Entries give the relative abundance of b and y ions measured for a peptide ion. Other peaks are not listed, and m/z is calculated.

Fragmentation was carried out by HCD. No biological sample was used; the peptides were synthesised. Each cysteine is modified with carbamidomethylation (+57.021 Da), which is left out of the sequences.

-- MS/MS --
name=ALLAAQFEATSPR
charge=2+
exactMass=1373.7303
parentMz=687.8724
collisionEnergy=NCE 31
mz;intensity;Ion
175.12;5;y1
185.13;100;b2
272.17;18;y2
298.21;75;b3
359.20;24;y3
369.25;31;b4
440.29;12;b5
460.25;18;y4
468.23;3;y8²⁺
503.75;3;y9²⁺
531.29;41;y5
539.27;1;y10²⁺
568.35;4;b6
595.81;4;y11²⁺
660.33;53;y6
715.41;3;b7
807.40;94;y7
844.46;1;b8
935.46;75;y8
1006.50;99;y9
1077.53;86;y10
1190.62;24;y11

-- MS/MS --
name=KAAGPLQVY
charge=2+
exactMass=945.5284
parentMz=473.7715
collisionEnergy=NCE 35
mz;intensity;Ion
182.08;100;y1
200.14;6;b2
213.13;5;b5²⁺
269.67;13;b6²⁺
271.18;6;b3
281.15;35;y2
328.20;27;b4
333.70;8;b7²⁺
383.23;2;b8²⁺
409.21;1;y3
425.25;29;b5
538.33;73;b6
666.39;97;b7
765.46;26;b8

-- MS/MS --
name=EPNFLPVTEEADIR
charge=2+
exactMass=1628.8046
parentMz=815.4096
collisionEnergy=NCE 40
mz;intensity;Ion
175.12;20;y1
227.10;4;b2
288.20;100;y2
341.15;6;b3
403.23;2;y3
474.27;7;y4
488.21;4;b4
603.31;6;y5
732.35;2;y6
833.40;9;y7
932.47;4;y8
1029.52;64;y9
1142.61;6;y10
1289.67;2;y11

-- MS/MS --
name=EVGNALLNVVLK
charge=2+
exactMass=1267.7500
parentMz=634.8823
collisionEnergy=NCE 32
mz;intensity;Ion
147.11;23;y1
229.12;26;b2
260.20;30;y2
286.14;4;b3
359.27;26;y3
400.18;3;b4
458.33;12;y4
471.22;7;b5
572.38;46;y5
584.30;1;b6
685.46;100;y6
798.54;64;y7
869.58;41;y8
983.62;12;y9
1040.65;69;y10

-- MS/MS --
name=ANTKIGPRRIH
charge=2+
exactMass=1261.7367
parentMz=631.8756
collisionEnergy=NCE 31
mz;intensity;Ion
156.08;80;y1
186.09;37;b2
269.16;31;y2
287.14;33;b3
415.23;37;b4
425.26;53;y3
488.81;37;y8²⁺
497.80;92;b9²⁺
528.31;81;b5
539.34;29;y9²⁺
554.34;100;b10²⁺
735.44;37;y6

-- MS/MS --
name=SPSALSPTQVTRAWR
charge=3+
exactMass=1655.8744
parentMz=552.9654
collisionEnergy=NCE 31
mz;intensity;Ion
175.12;12;y1
185.09;24;b2
272.12;8;b3
343.16;8;b4
394.73;1;y6²⁺
456.25;2;b5
509.28;2;y8²⁺
557.81;41;y9²⁺
601.33;86;y10²⁺
657.87;62;y11²⁺
693.39;54;y12²⁺
736.90;100;y13²⁺
741.89;5;b14²⁺
785.43;5;y14²⁺

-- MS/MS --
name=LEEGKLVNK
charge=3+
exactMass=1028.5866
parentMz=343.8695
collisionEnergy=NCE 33
mz;intensity;Ion
147.11;56;y1
237.16;2;y4²⁺
243.13;16;b2
261.16;100;y2
279.15;3;b5²⁺
301.21;3;y5²⁺
329.72;13;y6²⁺
360.22;50;y3
385.23;23;b7²⁺
394.24;3;y7²⁺
458.76;2;y8²⁺
473.31;50;y4
557.29;11;b5
601.40;4;y5
658.42;29;y6
670.38;2;b6
769.45;2;b7
787.47;5;y7

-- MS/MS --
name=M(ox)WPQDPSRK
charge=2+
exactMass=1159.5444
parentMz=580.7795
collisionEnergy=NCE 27
mz;intensity;Ion
147.11;9;y1
334.12;28;b2
414.22;30;y7²⁺
431.17;2;b3
487.30;32;y4
507.26;5;y8²⁺
602.33;5;y5
674.26;7;b5
730.38;4;y6
827.44;100;y7
1013.52;2;y8